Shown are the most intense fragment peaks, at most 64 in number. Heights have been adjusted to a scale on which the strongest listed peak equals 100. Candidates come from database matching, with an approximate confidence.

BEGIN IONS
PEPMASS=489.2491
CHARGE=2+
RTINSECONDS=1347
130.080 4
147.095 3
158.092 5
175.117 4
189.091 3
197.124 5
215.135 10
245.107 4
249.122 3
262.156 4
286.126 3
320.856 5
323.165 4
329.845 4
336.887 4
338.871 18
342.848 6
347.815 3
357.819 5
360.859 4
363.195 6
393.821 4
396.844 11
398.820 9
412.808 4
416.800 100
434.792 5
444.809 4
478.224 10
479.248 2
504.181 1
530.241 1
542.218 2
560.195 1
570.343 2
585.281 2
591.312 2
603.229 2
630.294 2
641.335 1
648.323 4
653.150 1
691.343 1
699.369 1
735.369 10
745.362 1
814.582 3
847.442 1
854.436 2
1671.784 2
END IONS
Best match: ELSGLDTSR (0.99)
Modified residues: none
Explained intensity: 15%
Cleavages seen: 7 of 8
Taxon: Corynebacterium glutamicum
Precursor neutral mass: 976.484 Da
What each peak is: {"158.09": "y1-17", "175.12": "y1", "262.16": "y2", "363.20": "y3", "478.22": "y4", "591.31": "y5", "648.32": "y6", "735.37": "y7"}

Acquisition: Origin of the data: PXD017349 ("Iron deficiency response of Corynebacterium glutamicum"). The sample was prepared from Corynebacterium glutamicum ATCC 13032. Conditions of this sample: strain: ATCC 13032; genotype: wild type; material: cells; medium: glucose minimal medium; time: late exponential phase; treatment: regular iron; dose: 36 µM iron. The proteins underwent trypsin digestion. MS used: TripleTOF 6600.